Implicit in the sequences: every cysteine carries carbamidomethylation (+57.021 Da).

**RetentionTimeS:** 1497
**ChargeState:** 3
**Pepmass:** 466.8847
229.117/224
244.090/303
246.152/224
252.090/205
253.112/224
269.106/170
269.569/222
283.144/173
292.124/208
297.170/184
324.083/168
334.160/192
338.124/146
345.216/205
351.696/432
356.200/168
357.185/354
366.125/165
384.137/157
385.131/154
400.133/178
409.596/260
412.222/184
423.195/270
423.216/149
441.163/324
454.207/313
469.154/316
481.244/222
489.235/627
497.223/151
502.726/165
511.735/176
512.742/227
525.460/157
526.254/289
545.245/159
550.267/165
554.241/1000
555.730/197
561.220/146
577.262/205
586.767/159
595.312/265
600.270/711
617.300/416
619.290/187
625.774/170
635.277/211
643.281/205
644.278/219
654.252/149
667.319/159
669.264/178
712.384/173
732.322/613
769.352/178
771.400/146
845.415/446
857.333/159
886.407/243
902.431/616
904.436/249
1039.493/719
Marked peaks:
y2 +AR 246.152
y4 +DQ 489.235
y5 +Q 617.300
y6 +D 732.322
y7 +L 845.415
y7^2 423.216
y8 +G 902.431
y9 +H 1039.493
y11^2 +DM 643.281
b2 +LD 229.117
b4 +MH 497.223
b5 +G 554.241
b6 +L 667.319
b6^2 334.160
b10^2 577.262
y3-NH3 357.185
y5-NH3 600.270
y9-NH3^2 511.735
internal DQ 244.090
internal MH 269.106
internal HGLD 423.195
Interpretation: LDMHGLDQDQAR [high]
Molecular formula: C56H91N19O21S; Precursor error: -2.5 ppm; Intensity explained: 47%; Cleavages seen: 9 of 11; Protein match: MuttS related protein (CCNA_03855, A0A0H3CCN6); Order taken from the database: D9-Q10, A11-R12

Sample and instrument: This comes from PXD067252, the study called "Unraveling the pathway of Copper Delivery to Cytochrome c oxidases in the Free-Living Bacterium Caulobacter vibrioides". The biological source of the sample is Caulobacter vibrioides NA1000. Sample conditions: strain: NA1000; material: whole cells. Protein cleavage by trypsin. Instrument used: timsTOF Pro.